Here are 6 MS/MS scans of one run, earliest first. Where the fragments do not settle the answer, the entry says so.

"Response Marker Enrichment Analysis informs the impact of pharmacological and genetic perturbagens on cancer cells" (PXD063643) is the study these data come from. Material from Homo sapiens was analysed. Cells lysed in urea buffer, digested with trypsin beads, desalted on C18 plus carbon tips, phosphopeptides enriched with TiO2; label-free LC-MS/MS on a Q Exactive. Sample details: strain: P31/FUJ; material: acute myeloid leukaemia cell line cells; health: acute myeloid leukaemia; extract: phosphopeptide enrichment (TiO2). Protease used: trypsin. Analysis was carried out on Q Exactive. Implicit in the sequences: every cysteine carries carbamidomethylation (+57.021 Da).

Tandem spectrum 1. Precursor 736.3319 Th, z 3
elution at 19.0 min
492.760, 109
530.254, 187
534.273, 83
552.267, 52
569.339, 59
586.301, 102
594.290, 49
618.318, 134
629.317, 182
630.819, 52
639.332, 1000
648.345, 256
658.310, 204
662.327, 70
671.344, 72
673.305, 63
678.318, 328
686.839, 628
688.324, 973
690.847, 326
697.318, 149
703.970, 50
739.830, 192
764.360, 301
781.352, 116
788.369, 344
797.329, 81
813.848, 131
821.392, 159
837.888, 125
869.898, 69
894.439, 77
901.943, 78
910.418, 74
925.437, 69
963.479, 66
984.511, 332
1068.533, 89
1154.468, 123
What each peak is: 492.760 -> y8 2+, 530.254 -> y4, 534.273 -> y9-H3PO4 2+, 658.310 -> y5, 662.327 -> y12-H3PO4 2+, 690.847 -> y13-H3PO4 2+, 739.830 -> y13 2+, 764.360 -> y14-H3PO4 2+, 837.888 -> y15-CH4SO 2+, 869.898 -> y15 2+, 984.511 -> y8
Candidates:
* GQGPELM[Oxidation]GGAQT[Phospho]PTKQPEER (90%)

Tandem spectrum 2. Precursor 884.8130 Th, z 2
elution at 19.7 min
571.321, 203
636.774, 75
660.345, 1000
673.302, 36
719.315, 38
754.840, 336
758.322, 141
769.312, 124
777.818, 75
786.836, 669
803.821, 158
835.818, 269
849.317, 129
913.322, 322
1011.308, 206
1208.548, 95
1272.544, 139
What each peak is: 660.345 -> y6-H3PO4, 758.322 -> y6, 835.818 -> parent-H3PO4 2+, 913.322 -> b8-H3PO4, 1011.308 -> b8
Candidates:
* YHGHS[Phospho]M[Oxidation]SDPGVS[Phospho]YR (35%)
* YHGHSM[Oxidation]S[Phospho]DPGVS[Phospho]YR (25%)

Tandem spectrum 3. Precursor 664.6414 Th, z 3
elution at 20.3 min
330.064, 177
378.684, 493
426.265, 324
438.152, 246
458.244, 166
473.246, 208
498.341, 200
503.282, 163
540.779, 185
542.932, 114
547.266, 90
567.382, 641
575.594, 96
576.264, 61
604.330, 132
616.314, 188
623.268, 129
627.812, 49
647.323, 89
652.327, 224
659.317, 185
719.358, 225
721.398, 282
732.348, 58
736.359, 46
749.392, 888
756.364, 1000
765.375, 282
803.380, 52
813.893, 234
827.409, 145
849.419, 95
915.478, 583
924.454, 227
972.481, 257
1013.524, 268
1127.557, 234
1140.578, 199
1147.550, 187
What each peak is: 458.244 -> y9 2+, 503.282 -> y5, 604.330 -> y6, 719.358 -> y7, 915.478 -> y9, 1127.557 -> y11
Candidates:
* IACKS[Phospho]PQPDPVDTPASTK (90%)

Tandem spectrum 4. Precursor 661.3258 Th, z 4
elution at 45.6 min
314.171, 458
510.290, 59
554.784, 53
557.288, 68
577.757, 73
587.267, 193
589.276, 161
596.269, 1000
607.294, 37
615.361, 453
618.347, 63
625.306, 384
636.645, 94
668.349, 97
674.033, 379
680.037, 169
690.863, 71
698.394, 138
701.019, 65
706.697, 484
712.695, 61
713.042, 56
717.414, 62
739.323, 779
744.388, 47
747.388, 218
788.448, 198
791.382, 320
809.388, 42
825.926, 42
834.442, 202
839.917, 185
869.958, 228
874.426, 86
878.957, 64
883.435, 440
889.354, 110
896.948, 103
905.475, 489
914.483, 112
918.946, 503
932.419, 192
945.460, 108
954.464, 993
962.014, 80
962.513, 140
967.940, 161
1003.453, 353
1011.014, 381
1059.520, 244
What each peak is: 314.171 -> b3, 607.294 -> y5-H2O, 625.306 -> y5, 791.382 -> y7-H3PO4, 839.917 -> y14-H3PO4 2+, 883.435 -> y15-H3PO4 2+, 889.354 -> y7, 918.946 -> y16-H3PO4 2+, 932.419 -> y15 2+, 954.464 -> y17-H3PO4 2+, 967.940 -> y16 2+, 1003.453 -> y17 2+, 1011.014 -> y18-H3PO4 2+
Candidates:
* ALELPLAASSIPRPRT[Phospho]PS[Phospho]PESHR (55%)
* ALELPLAASS[Phospho]IPRPRTPS[Phospho]PESHR (25%)

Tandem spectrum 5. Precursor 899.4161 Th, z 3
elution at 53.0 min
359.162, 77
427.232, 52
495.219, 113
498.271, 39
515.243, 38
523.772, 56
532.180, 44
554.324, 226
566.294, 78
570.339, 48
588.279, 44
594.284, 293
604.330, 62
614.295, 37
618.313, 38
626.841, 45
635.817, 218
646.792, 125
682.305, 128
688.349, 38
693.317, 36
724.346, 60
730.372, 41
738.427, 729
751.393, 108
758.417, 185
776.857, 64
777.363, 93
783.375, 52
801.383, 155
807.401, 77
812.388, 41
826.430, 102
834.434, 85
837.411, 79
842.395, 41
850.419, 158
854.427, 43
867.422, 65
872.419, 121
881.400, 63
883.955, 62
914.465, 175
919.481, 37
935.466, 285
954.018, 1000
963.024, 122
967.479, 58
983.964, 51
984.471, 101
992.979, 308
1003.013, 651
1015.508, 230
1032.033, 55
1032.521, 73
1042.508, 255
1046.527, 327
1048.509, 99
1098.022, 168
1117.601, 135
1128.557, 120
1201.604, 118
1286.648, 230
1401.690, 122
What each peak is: 515.243 -> b5, 604.330 -> y5, 751.393 -> y6, 807.401 -> y14-NH3 2+, 850.419 -> y15-H3PO4 2+, 914.465 -> y7, 935.466 -> y17-H3PO4 2+, 984.471 -> y17 2+, 992.979 -> y18-H3PO4 2+, 1015.508 -> y8, 1042.508 -> y19-H3PO4 2+, 1286.648 -> y11, 1401.690 -> y12
Candidates:
* GVTQEVDGLS[Phospho]QTDGTLTYFDKVDK (60%)
* GVTQEVDGLSQT[Phospho]DGTLTYFDKVDK (30%)

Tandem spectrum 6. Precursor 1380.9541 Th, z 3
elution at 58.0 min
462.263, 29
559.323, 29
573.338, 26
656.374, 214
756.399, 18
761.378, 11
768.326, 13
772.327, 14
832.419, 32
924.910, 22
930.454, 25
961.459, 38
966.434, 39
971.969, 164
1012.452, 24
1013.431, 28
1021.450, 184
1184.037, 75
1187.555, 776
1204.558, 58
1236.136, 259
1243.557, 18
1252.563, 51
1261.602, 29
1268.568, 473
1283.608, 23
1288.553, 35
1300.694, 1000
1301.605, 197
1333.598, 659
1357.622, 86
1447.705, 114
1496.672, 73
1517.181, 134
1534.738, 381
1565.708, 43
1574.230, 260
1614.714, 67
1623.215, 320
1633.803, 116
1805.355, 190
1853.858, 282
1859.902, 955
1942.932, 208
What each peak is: 573.338 -> int PPPPAL, 761.378 -> y7, 832.419 -> y8, 930.454 -> y17 2+, 961.459 -> y9, 971.969 -> y18-H3PO4 2+, 1012.452 -> y18-NH3 2+, 1187.555 -> y11, 1283.608 -> y12-NH3, 1333.598 -> y36 3+, 1447.705 -> y13, 1517.181 -> y27 2+, 1534.738 -> y14, 1574.230 -> y29-H3PO4 2+, 1614.714 -> y29-NH3 2+, 1623.215 -> y29 2+, 1633.803 -> y15, 1853.858 -> y34-H3PO4 2+, 1859.902 -> y17, 1942.932 -> y18-H3PO4
Candidates:
* AAPPPPALT[Phospho]PDSQTVDSSCKT[Phospho]PEVSFLPEEATEEAGVR (40%)
* AAPPPPALT[Phospho]PDSQTVDS[Phospho]SCKTPEVSFLPEEATEEAGVR (15%)
* AAPPPPALT[Phospho]PDSQTVDSS[Phospho]CKTPEVSFLPEEATEEAGVR (15%)
* AAPPPPALT[Phospho]PDS[Phospho]QTVDSSCKTPEVSFLPEEATEEAGVR (10%)